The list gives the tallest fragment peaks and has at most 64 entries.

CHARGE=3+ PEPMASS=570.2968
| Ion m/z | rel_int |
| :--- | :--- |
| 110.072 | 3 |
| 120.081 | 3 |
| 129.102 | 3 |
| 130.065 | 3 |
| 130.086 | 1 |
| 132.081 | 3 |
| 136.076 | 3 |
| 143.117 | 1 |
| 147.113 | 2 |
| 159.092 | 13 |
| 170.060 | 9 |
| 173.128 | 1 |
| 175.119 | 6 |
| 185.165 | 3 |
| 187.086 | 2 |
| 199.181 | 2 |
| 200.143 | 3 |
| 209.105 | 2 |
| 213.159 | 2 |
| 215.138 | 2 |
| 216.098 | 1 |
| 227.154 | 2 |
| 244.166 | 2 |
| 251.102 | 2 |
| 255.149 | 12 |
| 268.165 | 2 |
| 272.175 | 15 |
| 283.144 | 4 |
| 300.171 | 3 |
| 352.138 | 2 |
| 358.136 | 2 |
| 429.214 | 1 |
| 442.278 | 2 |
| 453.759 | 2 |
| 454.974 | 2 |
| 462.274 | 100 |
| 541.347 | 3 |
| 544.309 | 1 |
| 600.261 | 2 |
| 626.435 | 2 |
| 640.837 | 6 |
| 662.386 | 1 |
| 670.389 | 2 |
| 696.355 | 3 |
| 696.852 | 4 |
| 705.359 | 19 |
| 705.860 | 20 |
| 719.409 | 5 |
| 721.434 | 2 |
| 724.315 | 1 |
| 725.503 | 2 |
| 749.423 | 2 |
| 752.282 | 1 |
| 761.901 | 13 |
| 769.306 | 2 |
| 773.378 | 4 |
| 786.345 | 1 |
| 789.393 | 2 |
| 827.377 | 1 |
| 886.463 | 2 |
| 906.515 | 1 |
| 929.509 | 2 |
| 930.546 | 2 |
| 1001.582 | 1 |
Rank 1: WLENQDPREVGPLR, probability 0.95
PTMs: none
Calculated mass: 1707.8693 Da
Explained intensity: 67%
Source protein: Tigger transposable element-derived protein 5 (TIGD5, Q53EQ6)
Protein positions: 601-614
Peak labels: W immonium (159.092) | y1 (175.119) | GPL internal (268.165) | a2 (272.175) | b2 (300.171) | NQD internal (358.136) | b3 (429.214) | y4 (442.278) | y8-NH3 2+ (453.759) | y8 2+ (462.274) | y5 (541.347) | y11 2+ (640.837) | y6 (670.389) | y12-H2O 2+ (696.355) | y12-NH3 2+ (696.852) | y12 2+ (705.359) | y12 2+ M+1 (705.860) | y13 2+ (761.901) | b6-NH3 (769.306) | b6 (786.345) | y8-NH3 (906.515)

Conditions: The sample was prepared from Homo sapiens. The peptides come from proteins digested with trypsin. Spectra were acquired by HCD fragmentation.